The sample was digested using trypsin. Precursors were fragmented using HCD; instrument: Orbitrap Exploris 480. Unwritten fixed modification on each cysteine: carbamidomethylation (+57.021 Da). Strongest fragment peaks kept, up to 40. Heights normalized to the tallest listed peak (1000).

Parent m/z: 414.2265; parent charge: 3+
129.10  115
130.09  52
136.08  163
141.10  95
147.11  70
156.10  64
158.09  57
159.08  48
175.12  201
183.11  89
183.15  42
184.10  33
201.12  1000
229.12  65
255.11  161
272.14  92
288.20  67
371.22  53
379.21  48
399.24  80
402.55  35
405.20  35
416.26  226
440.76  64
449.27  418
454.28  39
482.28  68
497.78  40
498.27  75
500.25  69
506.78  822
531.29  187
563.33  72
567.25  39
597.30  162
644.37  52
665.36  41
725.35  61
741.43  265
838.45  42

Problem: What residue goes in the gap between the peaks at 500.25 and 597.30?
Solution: Subtraction gives 97.05, which matches the residue mass of proline (P) (97.05).

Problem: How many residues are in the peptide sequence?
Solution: The peptide is 10 residues long.

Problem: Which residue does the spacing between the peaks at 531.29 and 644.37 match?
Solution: Spacing 113.08 -> leucine or isoleucine (L/I), residue mass 113.08.

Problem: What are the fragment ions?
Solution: 175.12 y1, 288.20 y2, 416.26 y3, 531.29 y4, 644.37 y5, 741.43 y6, 371.22 y6++, 449.27 y7++, 506.78 y8++, 563.33 y9++, 229.12 b2, 500.25 b4, 597.30 b5, 158.09 y1-NH3, 399.24 y3-NH3, 440.76 y7-NH3++, 497.78 y8-H2O++, 498.27 y8-NH3++, 201.12 a2, 272.14 int(DR)

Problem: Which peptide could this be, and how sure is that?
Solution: DLDRPIDQIR
Estimated probability: 0.99
Next best: none close